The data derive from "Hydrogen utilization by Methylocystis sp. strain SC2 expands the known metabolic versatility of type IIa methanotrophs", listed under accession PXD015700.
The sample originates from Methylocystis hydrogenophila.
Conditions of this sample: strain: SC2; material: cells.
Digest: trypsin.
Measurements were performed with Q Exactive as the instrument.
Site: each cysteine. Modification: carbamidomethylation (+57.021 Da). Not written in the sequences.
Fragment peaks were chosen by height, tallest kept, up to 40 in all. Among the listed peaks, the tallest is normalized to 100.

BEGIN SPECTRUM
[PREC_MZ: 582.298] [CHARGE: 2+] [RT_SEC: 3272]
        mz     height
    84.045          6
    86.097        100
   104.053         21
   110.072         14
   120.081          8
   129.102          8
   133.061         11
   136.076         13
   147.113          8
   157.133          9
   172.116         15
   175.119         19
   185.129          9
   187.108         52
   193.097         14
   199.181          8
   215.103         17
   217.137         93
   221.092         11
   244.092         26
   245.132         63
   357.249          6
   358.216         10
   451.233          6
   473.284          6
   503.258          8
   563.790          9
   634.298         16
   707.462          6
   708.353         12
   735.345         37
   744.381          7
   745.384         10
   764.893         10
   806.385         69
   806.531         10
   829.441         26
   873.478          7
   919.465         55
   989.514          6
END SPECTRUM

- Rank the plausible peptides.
  MLIATMQAER
Chance of being right: 0.99

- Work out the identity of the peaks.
  immonium L/I (86.097); a2 (217.137); y7 (806.385); b2 (245.132); y8 (919.465); y6 (735.345); immonium M (104.053); y1 (175.119); y5 (634.298); b3 (358.216); internal IA-CO (157.133); internal IA (185.129); y4 (503.258); y8-H2O²⁺ (451.233); immonium E-H2O (84.045)

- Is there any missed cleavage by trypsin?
  Missed sites: 0.